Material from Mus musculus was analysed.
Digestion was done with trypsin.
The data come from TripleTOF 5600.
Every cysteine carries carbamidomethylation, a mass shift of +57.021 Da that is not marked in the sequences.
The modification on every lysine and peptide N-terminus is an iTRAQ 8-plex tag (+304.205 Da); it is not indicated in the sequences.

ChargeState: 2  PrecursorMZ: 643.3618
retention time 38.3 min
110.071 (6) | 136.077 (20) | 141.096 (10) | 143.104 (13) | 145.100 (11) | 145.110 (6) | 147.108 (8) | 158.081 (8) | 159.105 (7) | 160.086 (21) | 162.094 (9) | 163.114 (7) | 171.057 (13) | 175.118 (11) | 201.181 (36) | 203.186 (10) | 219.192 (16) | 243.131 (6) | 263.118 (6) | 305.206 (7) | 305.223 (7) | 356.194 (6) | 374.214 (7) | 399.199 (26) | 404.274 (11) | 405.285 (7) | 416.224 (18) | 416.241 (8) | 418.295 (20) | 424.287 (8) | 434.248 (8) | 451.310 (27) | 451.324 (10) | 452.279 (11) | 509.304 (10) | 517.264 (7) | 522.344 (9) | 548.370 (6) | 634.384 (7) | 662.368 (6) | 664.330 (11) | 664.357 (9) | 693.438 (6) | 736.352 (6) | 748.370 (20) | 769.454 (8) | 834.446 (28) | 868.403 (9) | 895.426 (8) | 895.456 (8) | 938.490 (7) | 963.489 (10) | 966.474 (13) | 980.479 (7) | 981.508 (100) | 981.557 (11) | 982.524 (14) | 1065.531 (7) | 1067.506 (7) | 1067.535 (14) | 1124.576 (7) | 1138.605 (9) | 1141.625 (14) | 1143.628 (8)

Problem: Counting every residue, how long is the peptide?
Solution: The peptide has 9 residues.

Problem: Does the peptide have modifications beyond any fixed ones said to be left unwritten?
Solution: Nope.

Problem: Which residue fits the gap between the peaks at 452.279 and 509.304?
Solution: The two peaks differ by 57.025; this matches glycine (G), residue mass 57.021.

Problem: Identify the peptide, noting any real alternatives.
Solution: FGLFTPGSR
Probability correct: 99%

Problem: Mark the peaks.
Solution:
y1: 175.118
y4-NH3: 399.199
y4: 416.224
a1: 424.287
b1: 452.279
b2: 509.304
y5: 517.264
y6: 664.330
b4: 769.454
y8: 834.446

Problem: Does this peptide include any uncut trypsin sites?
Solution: No, none.